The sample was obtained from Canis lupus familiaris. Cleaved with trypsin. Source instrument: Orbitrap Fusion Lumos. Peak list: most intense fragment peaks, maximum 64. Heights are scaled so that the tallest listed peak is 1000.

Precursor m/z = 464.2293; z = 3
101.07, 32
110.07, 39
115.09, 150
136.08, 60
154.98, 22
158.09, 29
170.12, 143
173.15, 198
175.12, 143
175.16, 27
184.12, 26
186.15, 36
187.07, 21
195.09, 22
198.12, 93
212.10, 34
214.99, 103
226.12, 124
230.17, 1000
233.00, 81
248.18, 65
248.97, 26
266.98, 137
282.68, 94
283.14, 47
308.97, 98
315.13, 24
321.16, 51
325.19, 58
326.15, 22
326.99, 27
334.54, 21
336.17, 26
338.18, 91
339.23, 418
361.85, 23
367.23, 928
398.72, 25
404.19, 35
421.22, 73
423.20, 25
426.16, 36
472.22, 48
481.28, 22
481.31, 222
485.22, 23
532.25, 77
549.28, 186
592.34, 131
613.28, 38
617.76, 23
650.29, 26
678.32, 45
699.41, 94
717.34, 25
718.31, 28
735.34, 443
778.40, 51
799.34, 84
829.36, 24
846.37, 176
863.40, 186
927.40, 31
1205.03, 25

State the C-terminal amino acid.
Arginine (R)

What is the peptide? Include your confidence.
(+229.16)-HPQGEQM(+15.99)YR, probability 99%

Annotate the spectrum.
y1 175.12
y2 338.18
y3 485.22
y4 613.28
y6 799.34
y7 927.40
b1 367.23
b1 2+ 184.12
b3 592.34
b4 2+ 325.19
b5 778.40
y1-NH3 158.09
y2-NH3 321.16
y3-CH4SO 421.22
y4-CH4SO 549.28
y5-CH4SO 678.32
y6-CH4SO 735.34
y7-CH4SO 863.40
a1 339.23
internal PQG 283.14
internal QGE 315.13
imm Q 101.07
imm H 110.07
imm Y 136.08
whole tag 230.17

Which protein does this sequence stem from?
Plectin (PLEC, A0A8I3N0L9), residues 546 to 554.

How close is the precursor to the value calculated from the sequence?
By calculation the m/z is 464.2294, which means an error of -0.1 ppm.